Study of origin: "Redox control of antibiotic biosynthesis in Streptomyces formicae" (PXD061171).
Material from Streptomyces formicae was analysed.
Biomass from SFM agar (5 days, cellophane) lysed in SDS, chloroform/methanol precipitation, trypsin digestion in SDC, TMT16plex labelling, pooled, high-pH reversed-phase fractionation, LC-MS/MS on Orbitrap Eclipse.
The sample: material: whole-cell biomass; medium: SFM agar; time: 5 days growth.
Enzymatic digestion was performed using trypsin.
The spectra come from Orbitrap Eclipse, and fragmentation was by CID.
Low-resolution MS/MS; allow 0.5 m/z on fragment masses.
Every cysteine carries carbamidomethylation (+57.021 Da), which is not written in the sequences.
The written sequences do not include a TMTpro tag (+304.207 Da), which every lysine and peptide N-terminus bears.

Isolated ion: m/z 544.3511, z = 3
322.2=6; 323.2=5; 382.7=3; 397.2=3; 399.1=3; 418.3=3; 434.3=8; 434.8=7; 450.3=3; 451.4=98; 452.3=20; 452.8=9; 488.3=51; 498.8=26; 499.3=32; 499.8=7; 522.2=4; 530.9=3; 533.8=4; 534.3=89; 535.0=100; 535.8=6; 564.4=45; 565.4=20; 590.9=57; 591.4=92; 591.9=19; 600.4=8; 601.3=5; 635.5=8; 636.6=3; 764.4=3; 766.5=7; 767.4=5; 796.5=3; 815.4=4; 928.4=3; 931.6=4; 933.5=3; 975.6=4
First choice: VPVPVAEAIK, confident
Chemical formula: C64[13C]14H133N13[15N]4O19
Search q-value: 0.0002
Protein match: GDP-mannose 6-dehydrogenase (KY5_0166c, A0A291Q116)
Organism: Streptomyces formicae
Measured neutral mass: 1630.031 Da
Peak labels:
y_5^2: 418.3
b_6^2 or y_1-NH3: 434.3
y_1: 451.4
y_1 isotope: 452.3
b_7^2: 499.3
b_8^2: 534.3
y_2: 564.4
y_2 isotope: 565.4
b_9^2: 590.9
b_3: 600.4
y_3: 635.5
y_3 isotope: 636.6
y_4: 764.4
b_5: 796.5